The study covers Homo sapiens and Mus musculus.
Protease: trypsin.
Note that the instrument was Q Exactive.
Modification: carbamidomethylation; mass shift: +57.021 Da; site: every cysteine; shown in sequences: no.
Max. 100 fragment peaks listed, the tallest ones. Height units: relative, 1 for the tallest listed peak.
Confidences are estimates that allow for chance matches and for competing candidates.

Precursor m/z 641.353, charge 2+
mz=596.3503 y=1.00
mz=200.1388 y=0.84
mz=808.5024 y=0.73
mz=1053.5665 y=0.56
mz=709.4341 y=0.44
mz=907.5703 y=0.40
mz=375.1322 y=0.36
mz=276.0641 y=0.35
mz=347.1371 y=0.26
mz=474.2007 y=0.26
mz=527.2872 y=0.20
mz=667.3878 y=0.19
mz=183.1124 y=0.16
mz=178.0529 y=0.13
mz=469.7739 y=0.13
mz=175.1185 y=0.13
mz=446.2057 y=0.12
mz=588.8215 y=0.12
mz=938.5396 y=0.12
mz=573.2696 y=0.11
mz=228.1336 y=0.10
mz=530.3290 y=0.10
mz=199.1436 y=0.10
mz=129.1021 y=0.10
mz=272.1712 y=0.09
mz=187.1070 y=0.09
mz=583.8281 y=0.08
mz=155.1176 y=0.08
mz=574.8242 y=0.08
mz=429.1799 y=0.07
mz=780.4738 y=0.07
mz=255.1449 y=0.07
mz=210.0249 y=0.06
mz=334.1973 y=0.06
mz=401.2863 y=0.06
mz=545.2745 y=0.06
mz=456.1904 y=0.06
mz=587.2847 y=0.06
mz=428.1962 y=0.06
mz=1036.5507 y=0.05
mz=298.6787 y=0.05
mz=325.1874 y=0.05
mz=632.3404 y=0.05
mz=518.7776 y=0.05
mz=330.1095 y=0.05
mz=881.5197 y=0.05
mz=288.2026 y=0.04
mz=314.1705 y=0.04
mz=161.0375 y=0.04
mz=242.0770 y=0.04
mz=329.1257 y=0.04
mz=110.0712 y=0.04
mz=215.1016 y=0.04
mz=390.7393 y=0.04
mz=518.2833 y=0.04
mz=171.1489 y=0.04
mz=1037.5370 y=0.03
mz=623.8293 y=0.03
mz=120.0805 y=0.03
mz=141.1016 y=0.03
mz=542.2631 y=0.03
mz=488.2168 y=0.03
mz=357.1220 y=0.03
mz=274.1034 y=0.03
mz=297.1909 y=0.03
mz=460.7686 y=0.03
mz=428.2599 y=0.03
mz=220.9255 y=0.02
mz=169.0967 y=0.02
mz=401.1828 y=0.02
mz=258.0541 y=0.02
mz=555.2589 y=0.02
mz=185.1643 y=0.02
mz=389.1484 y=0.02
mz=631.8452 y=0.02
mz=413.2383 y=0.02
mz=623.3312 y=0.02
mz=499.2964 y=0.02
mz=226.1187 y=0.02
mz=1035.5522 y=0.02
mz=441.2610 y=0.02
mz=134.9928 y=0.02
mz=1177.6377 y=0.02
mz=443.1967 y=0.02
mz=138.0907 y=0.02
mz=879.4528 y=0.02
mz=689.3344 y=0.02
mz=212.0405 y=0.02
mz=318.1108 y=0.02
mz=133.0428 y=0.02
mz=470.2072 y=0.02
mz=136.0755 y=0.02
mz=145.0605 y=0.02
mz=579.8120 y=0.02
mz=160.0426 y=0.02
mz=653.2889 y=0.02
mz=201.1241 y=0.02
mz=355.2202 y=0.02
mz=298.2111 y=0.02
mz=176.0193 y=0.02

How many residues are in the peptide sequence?
Length: 12 residues.

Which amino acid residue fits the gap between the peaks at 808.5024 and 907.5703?
Gap 99.0679: valine (V), residue mass 99.0684.

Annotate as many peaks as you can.
175.1185 (y1 +R), 272.1712 (y2 +P), 428.2599 (y4 +GV), 499.2964 (y5 +A), 596.3503 (y6 +P), 298.6787 (y6^2), 709.4341 (y7 +I), 355.2202 (y7^2), 808.5024 (y8 +V), 907.5703 (y9 +V), 276.0641 (b2 +CD), 375.1322 (b3 +V), 474.2007 (b4 +V), 573.2696 (b5 +V), 255.1449 (y2-NH3), 258.0541 (b2-H2O), 357.1220 (b3-H2O), 456.1904 (b4-H2O), 555.2589 (b5-H2O), 133.0428 (a1), 347.1371 (a3), 446.2057 (a4), 545.2745 (a5), 632.3404 (p-H2O^2), 141.1016 (int PA-CO), 169.0967 (int PA), 171.1489 (int VV-CO), 187.1070 (int DV-CO), 199.1436 (int VV), 215.1016 (int DV), 226.1187 (int PAG), 228.1336 (int AGV), 298.2111 (int VVV), 314.1705 (int DVV), 325.1874 (int PAGV), 413.2383 (int DVVV)

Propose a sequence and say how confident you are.
CDVVVIPAGVPR (prob. 99%)

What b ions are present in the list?
b2, b3, b4 and b5.

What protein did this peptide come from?
Malate dehydrogenase, mitochondrial (MDH2, P40926, Homo sapiens), residues 93 to 104; number of other genes with the same peptide: 1.

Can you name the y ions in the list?
y1, y2, y4, y5, y6, y7, y8 and y9.